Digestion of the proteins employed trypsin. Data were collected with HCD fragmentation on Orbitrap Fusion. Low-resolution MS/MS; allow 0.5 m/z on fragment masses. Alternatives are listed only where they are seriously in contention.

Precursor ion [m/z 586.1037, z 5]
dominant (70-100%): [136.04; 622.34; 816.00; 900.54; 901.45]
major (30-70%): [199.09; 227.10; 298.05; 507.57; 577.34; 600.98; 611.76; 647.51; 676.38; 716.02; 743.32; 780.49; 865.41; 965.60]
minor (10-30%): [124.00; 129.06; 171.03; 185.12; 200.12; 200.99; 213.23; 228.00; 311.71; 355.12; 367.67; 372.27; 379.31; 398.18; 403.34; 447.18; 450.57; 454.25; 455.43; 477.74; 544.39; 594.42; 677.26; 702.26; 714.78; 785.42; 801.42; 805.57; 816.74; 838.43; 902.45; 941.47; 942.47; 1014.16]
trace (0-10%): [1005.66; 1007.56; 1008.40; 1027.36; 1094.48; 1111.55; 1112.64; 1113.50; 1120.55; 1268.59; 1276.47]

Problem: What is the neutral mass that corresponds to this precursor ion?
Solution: By the relation M = (m/z − 1.00728) × 5, M is 2925.482 Da.

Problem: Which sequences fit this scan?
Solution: VVRVPAYDPEAVAEHAIGMMMTLNRR
Reliability: 99%

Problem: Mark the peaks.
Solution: 136.04 is imm Y; 171.03 is a2; 199.09 is b2; 311.71 is b6++; 355.12 is b3; 450.57 is b8++; 454.25 is b4; 544.39 is y14+++; 577.34 is y15+++; 594.42 is a6; 611.76 is y10++; 622.34 is b6; 647.51 is y11++; 676.38 is y18+++; 714.78 is y19+++; 716.02 is y12++; 780.49 is y13++; 785.42 is b7; 816.00 is y14++; 865.41 is y15++; 900.54 is b8; 965.60 is y17++; 1014.16 is y18++; 1268.59 is a12; 1276.47 is y11-NH3